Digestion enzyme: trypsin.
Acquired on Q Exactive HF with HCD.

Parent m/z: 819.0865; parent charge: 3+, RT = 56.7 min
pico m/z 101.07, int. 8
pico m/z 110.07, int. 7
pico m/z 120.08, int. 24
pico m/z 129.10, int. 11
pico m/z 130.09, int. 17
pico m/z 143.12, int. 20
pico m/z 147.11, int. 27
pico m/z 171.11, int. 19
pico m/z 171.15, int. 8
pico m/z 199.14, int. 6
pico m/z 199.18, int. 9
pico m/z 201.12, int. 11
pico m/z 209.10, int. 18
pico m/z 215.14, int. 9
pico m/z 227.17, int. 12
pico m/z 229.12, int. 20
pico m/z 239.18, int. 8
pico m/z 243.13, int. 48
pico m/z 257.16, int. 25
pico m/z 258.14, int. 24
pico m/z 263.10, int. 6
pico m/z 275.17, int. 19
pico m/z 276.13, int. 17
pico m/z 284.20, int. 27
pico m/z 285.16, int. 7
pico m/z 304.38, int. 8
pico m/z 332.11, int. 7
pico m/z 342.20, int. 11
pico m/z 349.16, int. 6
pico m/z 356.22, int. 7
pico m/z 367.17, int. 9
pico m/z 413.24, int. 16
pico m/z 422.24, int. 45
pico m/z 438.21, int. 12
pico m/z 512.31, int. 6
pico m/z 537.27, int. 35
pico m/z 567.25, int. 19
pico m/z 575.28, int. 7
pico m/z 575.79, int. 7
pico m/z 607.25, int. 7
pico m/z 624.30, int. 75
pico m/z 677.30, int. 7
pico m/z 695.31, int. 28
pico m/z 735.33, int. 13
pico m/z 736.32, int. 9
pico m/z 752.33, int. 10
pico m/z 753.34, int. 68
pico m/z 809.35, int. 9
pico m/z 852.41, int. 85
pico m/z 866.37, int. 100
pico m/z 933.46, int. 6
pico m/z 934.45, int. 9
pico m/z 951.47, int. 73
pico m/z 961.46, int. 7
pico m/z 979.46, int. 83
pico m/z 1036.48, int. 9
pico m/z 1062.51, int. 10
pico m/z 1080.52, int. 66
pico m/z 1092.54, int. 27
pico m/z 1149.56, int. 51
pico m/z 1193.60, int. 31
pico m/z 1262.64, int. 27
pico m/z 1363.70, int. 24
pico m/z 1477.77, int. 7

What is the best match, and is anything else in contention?
  AHSAAEGAGGGIIGLLEVVESDFQK, confident, 99%

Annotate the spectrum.
866.37 b11 | 852.41 y7 | 979.46 b12 | 624.30 y5 | 951.47 y8 | 753.34 y6 | 1080.52 y9 | 1149.56 b14 | 243.13 int(LE) | 422.24 y3 | 537.27 y4 | 1193.60 y10 | 695.31 b8 | 1262.64 b15 | 147.11 y1 | 1092.54 b13 | 284.20 int(GII) | 257.16 y2-H2O | 1363.70 y12 | 120.08 F immonium | 258.14 y2-NH3 | 143.12 int(GI-CO) | 229.12 int(EV) | 171.11 int(GI) | 567.25 b6 | 275.17 y2 | 209.10 b2 | 130.09 y1-NH3 | 276.13 int(FQ) | 413.24 int(GLLE) | 735.33 y6-H2O | 438.21 b5 | 227.17 int(II) | 342.20 int(LEV) | 201.12 int(EV-CO) | 129.10 y1-H2O | 1062.51 y9-H2O | 752.33 b9 | 199.18 int(II-CO) | 215.14 int(LE-CO) | 934.45 y8-NH3 | 736.32 y6-NH3 | 809.35 b10 | 367.17 b4 | 101.07 Q immonium | 171.15 int(VV-CO) | 356.22 int(LLE) | 332.11 int(ESD) | 677.30 b8-H2O | 961.46 b12-H2O | 575.79 b14++ M+1 | 575.28 b14++ | 285.16 int(GGGI) | 110.07 H immonium | 199.14 int(VV) | 263.10 int(DF) | 349.16 b4-H2O | 933.46 y8-H2O

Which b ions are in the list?
b2, b4, b5, b6, b8, b9, b10, b11, b12, b13, b14 and b15.

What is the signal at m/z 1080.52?
The ion at m/z 1080.52 is y9, corresponding to the last 9 residues (EVVESDFQK), charge 1+.